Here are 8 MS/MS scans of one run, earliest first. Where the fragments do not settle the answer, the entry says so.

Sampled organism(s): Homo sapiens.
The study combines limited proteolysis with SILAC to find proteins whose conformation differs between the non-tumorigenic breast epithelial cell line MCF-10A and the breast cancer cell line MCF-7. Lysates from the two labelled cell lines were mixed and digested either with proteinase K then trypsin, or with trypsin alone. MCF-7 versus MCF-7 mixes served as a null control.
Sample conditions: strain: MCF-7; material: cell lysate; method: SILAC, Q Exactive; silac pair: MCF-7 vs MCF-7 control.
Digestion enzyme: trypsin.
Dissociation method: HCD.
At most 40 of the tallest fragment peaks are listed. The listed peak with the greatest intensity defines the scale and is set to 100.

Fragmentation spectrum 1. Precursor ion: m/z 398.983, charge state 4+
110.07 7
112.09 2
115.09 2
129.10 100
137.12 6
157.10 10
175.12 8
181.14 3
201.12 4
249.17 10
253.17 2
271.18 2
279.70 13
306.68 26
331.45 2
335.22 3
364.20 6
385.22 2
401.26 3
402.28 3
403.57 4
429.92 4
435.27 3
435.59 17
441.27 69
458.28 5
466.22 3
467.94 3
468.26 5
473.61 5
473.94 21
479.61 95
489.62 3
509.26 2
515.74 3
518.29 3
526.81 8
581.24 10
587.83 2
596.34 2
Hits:
#1 GVDIRHNKDRKVR (firm)
Mods: none
Cleavages seen: 9 of 12
Observed mass: 1591.903 Da
Assignments:
175.12 → y(1)
402.28 → y(3)
279.70 → y(4)^2
401.26 → y(6)^2
458.28 → y(7)^2
526.81 → y(8)^2
403.57 → y(9)^3
441.27 → y(10)^3
479.61 → y(11)^3
157.10 → b(2)
271.18 → y(4)-NH3^2
518.29 → y(8)-NH3^2
596.34 → y(9)-NH3^2
509.26 → b(9)-H2O^2
129.10 → a(2)
385.22 → internal DIR
110.07 → imm(H)
112.09 → imm(R-NH3)

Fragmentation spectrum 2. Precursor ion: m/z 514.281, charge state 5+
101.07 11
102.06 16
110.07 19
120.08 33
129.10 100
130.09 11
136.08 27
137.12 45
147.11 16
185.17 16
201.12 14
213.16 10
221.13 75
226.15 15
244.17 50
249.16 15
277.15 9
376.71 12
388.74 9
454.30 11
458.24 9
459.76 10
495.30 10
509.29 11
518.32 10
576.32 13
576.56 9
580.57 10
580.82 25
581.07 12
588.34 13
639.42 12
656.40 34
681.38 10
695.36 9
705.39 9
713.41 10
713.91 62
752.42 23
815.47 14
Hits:
#1 TFKGRGITGVEDKESWHGKPLPK (good)
Mods: none
Cleavages seen: 7 of 22
Observed mass: 2566.369 Da
Assignments:
147.11 → y(1)
244.17 → y(2)
454.30 → y(4)
639.42 → y(6)
388.74 → y(7)^2
459.76 → b(9)^2
509.29 → b(10)^2
129.10 → y(1)-H2O
130.09 → y(1)-NH3
226.15 → y(2)-H2O
580.82 → y(10)-H2O^2
221.13 → a(2)
102.06 → imm(E)
110.07 → imm(H)
120.08 → imm(F)

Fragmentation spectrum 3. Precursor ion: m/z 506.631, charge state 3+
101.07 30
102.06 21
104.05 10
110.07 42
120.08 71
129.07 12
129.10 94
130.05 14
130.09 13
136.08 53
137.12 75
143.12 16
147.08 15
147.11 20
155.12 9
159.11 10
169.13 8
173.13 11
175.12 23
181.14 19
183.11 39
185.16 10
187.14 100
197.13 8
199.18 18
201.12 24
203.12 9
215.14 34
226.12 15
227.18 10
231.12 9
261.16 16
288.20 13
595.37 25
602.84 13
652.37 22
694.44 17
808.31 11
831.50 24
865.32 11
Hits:
#1 TLVMNKHVGHLLR (firm)
Mods: none
Cleavages seen: 7 of 12
Observed mass: 1516.871 Da
Assignments:
175.12 → y(1)
288.20 → y(2)
595.37 → y(5)
694.44 → y(6)
831.50 → y(7)
602.84 → y(10)^2
652.37 → y(11)^2
215.14 → b(2)
197.13 → b(2)-H2O
187.14 → a(2)
104.05 → imm(M)
110.07 → imm(H)

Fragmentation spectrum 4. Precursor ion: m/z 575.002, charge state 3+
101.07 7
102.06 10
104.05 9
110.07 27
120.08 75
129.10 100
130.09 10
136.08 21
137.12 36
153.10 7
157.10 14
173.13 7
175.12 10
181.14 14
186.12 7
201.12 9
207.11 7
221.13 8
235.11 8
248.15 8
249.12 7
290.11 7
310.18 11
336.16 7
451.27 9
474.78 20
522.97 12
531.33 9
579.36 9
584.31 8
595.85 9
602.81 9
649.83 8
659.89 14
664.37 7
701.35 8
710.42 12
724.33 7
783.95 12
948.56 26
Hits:
#1 GVFTKELPSGKKYLR (firm)
Mods: none
Cleavages seen: 9 of 14
Observed mass: 1721.984 Da
Assignments:
175.12 → y(1)
451.27 → y(3)
579.36 → y(4)
948.56 → y(8)
474.78 → y(8)^2
531.33 → y(9)^2
595.85 → y(10)^2
659.89 → y(11)^2
710.42 → y(12)^2
783.95 → y(13)^2
522.97 → y(13)^3
157.10 → b(2)
129.10 → a(2)
186.12 → internal GK
221.13 → internal FT-CO
249.12 → internal FT
102.06 → imm(E)
120.08 → imm(F)
136.08 → imm(Y)

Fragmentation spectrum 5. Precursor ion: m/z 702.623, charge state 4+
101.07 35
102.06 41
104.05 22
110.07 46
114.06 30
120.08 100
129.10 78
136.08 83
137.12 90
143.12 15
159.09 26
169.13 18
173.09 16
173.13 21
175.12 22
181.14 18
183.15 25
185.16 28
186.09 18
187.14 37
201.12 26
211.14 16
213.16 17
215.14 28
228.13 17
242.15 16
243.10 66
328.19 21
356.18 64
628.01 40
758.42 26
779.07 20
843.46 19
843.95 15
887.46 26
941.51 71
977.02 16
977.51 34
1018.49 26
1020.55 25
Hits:
#1 (ac)-AELVQGQSAPVGMKAEGFVDALHRVR (good)
Mods: acetylation on the N-terminus
Cleavages seen: 8 of 25
Observed mass: 2806.463 Da
Assignments:
175.12 → y(1)
843.46 → y(15)^2
941.51 → y(17)^2
628.01 → y(17)^3
977.02 → y(18)^2
1020.55 → y(19)^2
114.06 → b(1)
243.10 → b(2)
356.18 → b(3)
328.19 → a(3)
101.07 → imm(Q)
102.06 → imm(E)
104.05 → imm(M)
110.07 → imm(H)
120.08 → imm(F)

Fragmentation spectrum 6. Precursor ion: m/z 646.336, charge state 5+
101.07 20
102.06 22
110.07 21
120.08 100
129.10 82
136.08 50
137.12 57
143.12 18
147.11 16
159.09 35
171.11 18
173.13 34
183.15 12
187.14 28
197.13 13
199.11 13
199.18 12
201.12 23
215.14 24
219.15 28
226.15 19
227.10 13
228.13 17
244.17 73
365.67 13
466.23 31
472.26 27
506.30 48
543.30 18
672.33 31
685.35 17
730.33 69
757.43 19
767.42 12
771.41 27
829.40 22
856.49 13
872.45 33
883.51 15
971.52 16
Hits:
#1 KYTLPPGVDPTQ(deam)VSSSLSPEGTLTVEAPMPK (tentative)
#2 KYTLPPGVDPTQVSSSLSPEGTLTVEAPMPK as its M+1 isotope (tentative)
The extra dalton could be deamidation or an isotope peak.
Observed mass: 3226.644 Da
Assignments for the leading candidate:
147.11 → y(1)
244.17 → y(2)
472.26 → y(4)
543.30 → y(5)
672.33 → y(6)
771.41 → y(7)
872.45 → y(8)
685.35 → y(13)^2
506.30 → b(4)
757.43 → b(7)
856.49 → b(8)
971.52 → b(9)
129.10 → y(1)-H2O
226.15 → y(2)-H2O
466.23 → internal PPGVD
102.06 → imm(E)
136.08 → imm(Y)

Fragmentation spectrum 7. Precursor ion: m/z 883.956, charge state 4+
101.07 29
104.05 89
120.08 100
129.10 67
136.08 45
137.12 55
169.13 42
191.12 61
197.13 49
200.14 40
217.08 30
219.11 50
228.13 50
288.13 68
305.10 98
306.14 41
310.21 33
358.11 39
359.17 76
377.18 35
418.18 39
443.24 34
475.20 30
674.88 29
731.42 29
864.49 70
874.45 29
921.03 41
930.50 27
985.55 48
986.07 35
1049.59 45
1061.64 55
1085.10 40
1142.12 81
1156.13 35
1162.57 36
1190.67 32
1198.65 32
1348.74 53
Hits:
#1 AFSAVDTDGN(deam)GTINAQELGAALKATGKNLSEAQLR (fair)
#2 AFSAVDTDGNGTINAQELGAALKATGKNLSEAQLR as its M+1 isotope (speculative)
The extra dalton could be deamidation or an isotope peak.
Observed mass: 3531.795 Da
Assignments for the leading candidate:
930.50 → y(8)
864.49 → y(17)^2
921.03 → y(18)^2
985.55 → y(19)^2
1049.59 → y(20)^2
1085.10 → y(21)^2
1142.12 → y(22)^2
1198.65 → y(23)^2
219.11 → b(2)
306.14 → b(3)
377.18 → b(4)
288.13 → b(3)-H2O
359.17 → b(4)-H2O
191.12 → a(2)
200.14 → internal KA
217.08 → internal DT
228.13 → internal IN
101.07 → imm(Q)
120.08 → imm(F)

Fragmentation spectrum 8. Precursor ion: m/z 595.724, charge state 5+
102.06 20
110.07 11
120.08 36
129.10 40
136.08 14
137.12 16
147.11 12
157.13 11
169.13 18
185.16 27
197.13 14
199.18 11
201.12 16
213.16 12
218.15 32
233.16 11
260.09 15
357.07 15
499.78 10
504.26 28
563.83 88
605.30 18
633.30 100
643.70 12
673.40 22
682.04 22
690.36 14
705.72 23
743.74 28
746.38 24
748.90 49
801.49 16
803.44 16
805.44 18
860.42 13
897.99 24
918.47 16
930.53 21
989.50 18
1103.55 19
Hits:
#1 ARFEELNADLFRGTLDPVEKALRDAK (good)
Mods: none
Cleavages seen: 12 of 25
Observed mass: 2973.584 Da
Assignments:
147.11 → y(1)
218.15 → y(2)
673.40 → y(6)
801.49 → y(7)
930.53 → y(8)
563.83 → y(10)^2
643.70 → y(17)^3
682.04 → y(18)^3
705.72 → y(19)^3
743.74 → y(20)^3
504.26 → b(4)
633.30 → b(5)
746.38 → b(6)
860.42 → b(7)
129.10 → y(1)-H2O
201.12 → y(2)-NH3
605.30 → a(5)
169.13 → internal PV-CO
197.13 → internal PV
102.06 → imm(E)
120.08 → imm(F)